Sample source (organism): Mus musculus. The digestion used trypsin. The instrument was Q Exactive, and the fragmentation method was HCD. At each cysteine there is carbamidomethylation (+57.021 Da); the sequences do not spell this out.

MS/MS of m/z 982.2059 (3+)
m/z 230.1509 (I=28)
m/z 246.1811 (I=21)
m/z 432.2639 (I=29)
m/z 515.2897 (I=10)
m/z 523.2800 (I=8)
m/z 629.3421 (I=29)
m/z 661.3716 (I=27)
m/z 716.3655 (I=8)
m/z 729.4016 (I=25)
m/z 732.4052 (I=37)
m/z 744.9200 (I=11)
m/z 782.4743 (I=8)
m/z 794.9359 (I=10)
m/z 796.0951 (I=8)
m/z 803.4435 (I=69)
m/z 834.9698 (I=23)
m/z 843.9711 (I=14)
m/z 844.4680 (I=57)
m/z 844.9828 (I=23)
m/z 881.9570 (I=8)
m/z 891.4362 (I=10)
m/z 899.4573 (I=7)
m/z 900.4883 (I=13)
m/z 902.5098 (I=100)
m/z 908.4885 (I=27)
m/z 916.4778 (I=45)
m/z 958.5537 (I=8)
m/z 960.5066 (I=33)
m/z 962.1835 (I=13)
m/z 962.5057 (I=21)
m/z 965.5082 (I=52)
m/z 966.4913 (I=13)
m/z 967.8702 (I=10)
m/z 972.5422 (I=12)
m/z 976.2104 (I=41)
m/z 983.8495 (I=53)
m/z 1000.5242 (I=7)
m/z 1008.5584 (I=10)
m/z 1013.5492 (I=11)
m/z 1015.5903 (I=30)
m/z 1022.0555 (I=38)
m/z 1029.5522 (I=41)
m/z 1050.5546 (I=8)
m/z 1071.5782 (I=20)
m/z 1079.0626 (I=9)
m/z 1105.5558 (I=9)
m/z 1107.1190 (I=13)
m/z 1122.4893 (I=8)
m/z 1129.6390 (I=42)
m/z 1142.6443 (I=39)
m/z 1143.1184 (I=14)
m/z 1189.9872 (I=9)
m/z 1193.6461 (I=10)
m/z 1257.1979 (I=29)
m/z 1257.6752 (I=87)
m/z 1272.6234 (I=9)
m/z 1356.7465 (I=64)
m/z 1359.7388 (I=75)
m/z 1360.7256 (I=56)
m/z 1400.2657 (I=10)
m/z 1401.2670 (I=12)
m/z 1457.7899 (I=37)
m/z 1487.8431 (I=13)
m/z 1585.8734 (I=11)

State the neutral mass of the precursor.
First m/z − 1.00728, then × 3: 2943.596 Da.

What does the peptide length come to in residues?
26 amino acid residues.

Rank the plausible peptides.
TSERLETVILDVTKTENIVAATQWVK (very high, 99%)

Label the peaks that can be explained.
y8 (902.5098), b11 (1257.6752), y12 (1359.7388), y7 (803.4435), b12 (1356.7465), y15^2 (844.4680), b17^2 (965.5082), b8 (916.4778), y10 (1129.6390), b9 (1029.5522), parent-H2O^3 (976.2104), b10 (1142.6443), b18^2 (1022.0555), y6 (732.4052), b13 (1457.7899), y9 (1015.5903), b23^2 (1257.1979), y3 (432.2639), b11^2 (629.3421), internal TK (230.1509), b16^2 (908.4885), y5 (661.3716), b13^2 (729.4016), b15-H2O^2 (834.9698), y2 (246.1811), b19^2 (1071.5782), b15^2 (843.9711), b20^2 (1107.1190), y13 (1487.8431), b14 (1585.8734), b18-NH3^2 (1013.5492), y14^2 (794.9359), b9^2 (515.2897), b6 (716.3655), b8-NH3 (899.4573)

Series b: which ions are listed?
b6, b8, b9, b10, b11, b12, b13, b14, b15, b16, b17, b18, b19, b20 and b23.

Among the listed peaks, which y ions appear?
y2, y3, y5, y6, y7, y8, y9, y10, y12, y13, y14 and y15.

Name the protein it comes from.
Cis-retinol/3alpha hydroxysterol short-chain dehydrogenase-like protein (Rdh16f2, Q8K3M1), residues 73 to 98.